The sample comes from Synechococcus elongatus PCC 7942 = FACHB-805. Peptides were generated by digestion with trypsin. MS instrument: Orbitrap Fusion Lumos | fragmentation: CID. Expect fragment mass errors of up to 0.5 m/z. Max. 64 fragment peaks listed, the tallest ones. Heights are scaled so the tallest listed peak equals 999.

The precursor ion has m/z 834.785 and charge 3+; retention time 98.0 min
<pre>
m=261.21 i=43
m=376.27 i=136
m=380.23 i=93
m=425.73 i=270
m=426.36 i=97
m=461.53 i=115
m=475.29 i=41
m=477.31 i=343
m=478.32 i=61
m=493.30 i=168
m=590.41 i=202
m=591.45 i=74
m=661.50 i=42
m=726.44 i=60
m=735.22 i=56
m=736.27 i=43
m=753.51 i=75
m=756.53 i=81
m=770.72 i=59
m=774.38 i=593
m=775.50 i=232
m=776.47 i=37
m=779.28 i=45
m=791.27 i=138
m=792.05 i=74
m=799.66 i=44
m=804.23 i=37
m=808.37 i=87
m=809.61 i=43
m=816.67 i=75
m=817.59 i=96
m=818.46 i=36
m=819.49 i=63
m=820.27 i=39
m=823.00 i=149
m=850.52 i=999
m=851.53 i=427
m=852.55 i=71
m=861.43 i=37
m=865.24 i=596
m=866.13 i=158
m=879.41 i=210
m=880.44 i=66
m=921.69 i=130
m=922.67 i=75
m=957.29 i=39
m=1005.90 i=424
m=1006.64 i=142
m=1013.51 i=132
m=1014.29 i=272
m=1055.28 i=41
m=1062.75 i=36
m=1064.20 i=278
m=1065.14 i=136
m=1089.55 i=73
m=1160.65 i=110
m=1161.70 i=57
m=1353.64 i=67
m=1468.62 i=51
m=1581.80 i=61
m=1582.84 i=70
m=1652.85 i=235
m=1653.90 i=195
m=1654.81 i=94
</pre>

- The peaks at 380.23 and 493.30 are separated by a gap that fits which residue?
  Gap 113.07: leucine or isoleucine (L/I), residue mass 113.08.

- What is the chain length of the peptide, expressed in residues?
  20 residues.

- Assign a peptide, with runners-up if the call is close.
  SYELPALPFDYTALAPYITK(tmt) [99%]

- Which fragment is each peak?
  850.52: y5, 865.24: y13^2, 774.38: b7, 851.53: y5 M+1, 1005.90: y16^2, 477.31: y2, 1064.20: b19^2, 425.73: y5^2, 1652.85: b15, 775.50: b7 M+1, 590.41: y3, 1653.90: b15 M+1, 493.30: b4, 791.27: b14^2, 376.27: y1, 1013.51: b18^2, 921.69: y14^2 or y6, 461.53: y6^2, 380.23: b3, 753.51: y4, 816.67: y12^2, 591.45: y3 M+1, 1582.84: b14 M+1, 478.32: y2 M+1, 1581.80: b14, 1468.62: b13, 475.29: b4-18